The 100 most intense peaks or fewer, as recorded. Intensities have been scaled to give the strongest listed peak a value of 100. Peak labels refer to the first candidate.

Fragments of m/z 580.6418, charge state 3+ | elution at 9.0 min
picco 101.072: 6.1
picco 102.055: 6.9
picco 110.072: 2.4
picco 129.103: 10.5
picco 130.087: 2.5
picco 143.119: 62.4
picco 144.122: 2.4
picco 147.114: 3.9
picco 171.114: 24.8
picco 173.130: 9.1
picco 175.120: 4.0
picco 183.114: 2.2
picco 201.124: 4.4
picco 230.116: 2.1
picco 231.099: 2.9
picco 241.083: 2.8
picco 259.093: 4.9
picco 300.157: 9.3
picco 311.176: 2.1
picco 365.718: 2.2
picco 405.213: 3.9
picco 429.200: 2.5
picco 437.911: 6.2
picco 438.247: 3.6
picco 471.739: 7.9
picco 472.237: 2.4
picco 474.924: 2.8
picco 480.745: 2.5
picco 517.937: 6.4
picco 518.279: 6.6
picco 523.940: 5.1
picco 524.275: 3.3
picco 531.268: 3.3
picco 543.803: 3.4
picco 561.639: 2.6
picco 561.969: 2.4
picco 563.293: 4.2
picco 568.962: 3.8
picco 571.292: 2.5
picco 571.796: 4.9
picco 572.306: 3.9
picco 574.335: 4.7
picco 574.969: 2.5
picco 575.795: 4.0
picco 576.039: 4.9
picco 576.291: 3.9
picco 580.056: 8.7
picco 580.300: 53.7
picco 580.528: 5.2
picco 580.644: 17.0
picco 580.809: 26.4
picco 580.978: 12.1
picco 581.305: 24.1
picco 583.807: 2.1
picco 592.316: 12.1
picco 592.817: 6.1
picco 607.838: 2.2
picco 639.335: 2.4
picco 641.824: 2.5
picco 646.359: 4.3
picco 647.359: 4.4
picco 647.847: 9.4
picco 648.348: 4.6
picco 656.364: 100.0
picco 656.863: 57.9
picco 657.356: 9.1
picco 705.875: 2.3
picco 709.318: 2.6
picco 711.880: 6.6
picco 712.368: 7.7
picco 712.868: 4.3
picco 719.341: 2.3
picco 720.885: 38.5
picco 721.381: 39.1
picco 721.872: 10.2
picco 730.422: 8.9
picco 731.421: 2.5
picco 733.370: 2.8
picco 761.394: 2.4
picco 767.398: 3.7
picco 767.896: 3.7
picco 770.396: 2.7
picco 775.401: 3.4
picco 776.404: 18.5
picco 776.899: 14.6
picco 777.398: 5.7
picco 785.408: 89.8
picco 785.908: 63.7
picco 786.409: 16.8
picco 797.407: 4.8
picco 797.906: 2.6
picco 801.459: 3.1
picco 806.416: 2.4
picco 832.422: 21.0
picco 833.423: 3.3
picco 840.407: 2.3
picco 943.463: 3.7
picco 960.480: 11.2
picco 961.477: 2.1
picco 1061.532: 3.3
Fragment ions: 101.07 -> Imm-Q; 102.06 -> Imm-E; 129.10 -> y1-H2O; 130.09 -> y1-NH3; 143.12 -> a2; 144.12 -> a2 iso1; 147.11 -> y1; 171.11 -> b2; 231.10 -> int(EE-CO); 241.08 -> int(EE-H2O); 259.09 -> int(EE); 300.16 -> b3; 365.72 -> y7^2; 429.20 -> b4; 523.94 -> y14^3; 524.28 -> y14^3 iso1; 543.80 -> y10^2; 561.64 -> y15^3; 561.97 -> y15^3 iso1; 574.34 -> y5; 574.97 -> precursor-NH3^3; 580.64 -> precursor^3; 580.98 -> precursor^3 iso1; 607.84 -> y11^2; 647.36 -> y12-H2O^2; 647.85 -> y12-NH3^2; 648.35 -> y12-NH3^2 iso1; 656.36 -> y12^2; 656.86 -> y12^2 iso1; 711.88 -> y13-H2O^2; 712.37 -> y13-NH3^2; 712.87 -> y13-NH3^2 iso1; 720.89 -> y13^2; 721.38 -> y13^2 iso1; 730.42 -> y7; 731.42 -> y7 iso1; 776.40 -> y14-H2O^2; 776.90 -> y14-H2O^2 iso1; 777.40 -> y14-H2O^2 iso2; 785.41 -> y14^2; 785.91 -> y14^2 iso1; 786.41 -> y14^2 iso2; 797.41 -> b15^2; 797.91 -> b15^2 iso1; 801.46 -> y8
Sequence: GLEEPQREAGVARAEK [99%]
Modified residues: none | Chemical formula: C72H122N24O26 | Precursor mass error: +4.2 ppm | Intensity explained: 67% | Bonds covered: 10 of 15 | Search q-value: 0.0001 | Protein: tetrahydrofolate synthase (DEACI_0067, A0A8S0Y1E5) | Location: 26-41 | Measured neutral mass: 1738.904 Da | Order taken from the database: R7-E8, G10-V11, A12-E15
Probable co-eluting peptide: VTQGEQLTER, charge 2, m/z 580.80; its peaks: 175.12 -> y1; 201.12 -> b2; 405.21 -> y3; 646.36 -> y5; 775.40 -> y6; 832.42 -> y7; 960.48 -> y8; 1061.53 -> y9

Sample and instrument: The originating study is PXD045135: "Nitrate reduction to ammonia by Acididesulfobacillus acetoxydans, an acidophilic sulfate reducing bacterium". The sample analysed here came from Acididesulfobacillus acetoxydans. Recorded for this sample: strain: DSM 29876; material: cells; medium: anoxic basal medium with glycerol and yeast extract; time: mid-exponential phase; treatment: sulfate as electron acceptor (20 mM sulfate). Protein digestion was performed with trypsin. How were the spectra acquired? On Orbitrap Exploris 480, using HCD.